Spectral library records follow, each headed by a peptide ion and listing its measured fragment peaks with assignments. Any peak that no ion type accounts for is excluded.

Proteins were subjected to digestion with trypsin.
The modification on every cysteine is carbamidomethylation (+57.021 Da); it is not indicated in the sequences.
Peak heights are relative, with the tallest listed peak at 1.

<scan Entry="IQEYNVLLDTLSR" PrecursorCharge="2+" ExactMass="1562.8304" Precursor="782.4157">
<masses>225.127 227.177 242.150 258.106 371.196 476.278 534.259 704.396 730.347 747.379 773.907 817.477 818.494 916.560 1030.592 1189.630 1193.658 1304.684 1305.667 1322.683</masses>
<heights>0.15 0.07 0.58 0.07 0.47 0.17 0.15 0.63 0.17 0.28 0.15 0.95 0.12 0.41 0.62 0.32 0.52 0.12 0.06 1.00</heights>
<assignment>"b2-17" "int LL" "b2" "int QE" "b3" "y4" "b4" "y6" "b6-17" "b6" "parent-17^2" "y7" "y7 isotope" "y8" "y9" "b10" "y10" "y11-18" "y11-17" "y11"</assignment>
</scan>
Estimated probability: 99%

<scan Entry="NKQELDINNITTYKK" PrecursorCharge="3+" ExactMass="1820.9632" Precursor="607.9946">
<masses>243.132 275.220 438.283 526.743 539.309 596.334 602.329 613.327 640.370 728.361 753.477 841.418 867.503 955.475 964.495 1069.532 1192.619 1305.739 1322.746 1579.891 1821.981</masses>
<heights>0.06 0.18 0.15 0.09 0.12 0.09 0.12 0.12 0.44 0.68 0.12 0.05 0.21 0.15 0.12 0.23 0.06 0.03 0.03 0.09 1.00</heights>
<assignment>"int EL" "y2" "y3" "b9-17^2" "y4" "y10-18^2" "parent-17^3" "b5" "y5" "b6" "y6" "b7" "y7" "b8" "y8-17" "b9" "y10-17" "y11-17" "y11" "y13" "parent"</assignment>
</scan>
Estimated probability: 98%

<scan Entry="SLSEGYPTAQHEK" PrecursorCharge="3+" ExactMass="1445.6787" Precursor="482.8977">
<masses>173.129 201.129 217.080 274.104 405.705 413.220 580.273 612.303 623.807 810.408 1030.476 1159.510</masses>
<heights>0.78 0.17 0.33 0.11 0.22 0.17 0.11 0.17 0.39 1.00 0.17 0.06</heights>
<assignment>"a2" "b2" "int SE" "int SEG" "y7^2" "y3" "y10^2" "y5" "y11^2" "y7" "y9" "y10"</assignment>
</scan>
Estimated probability: 99%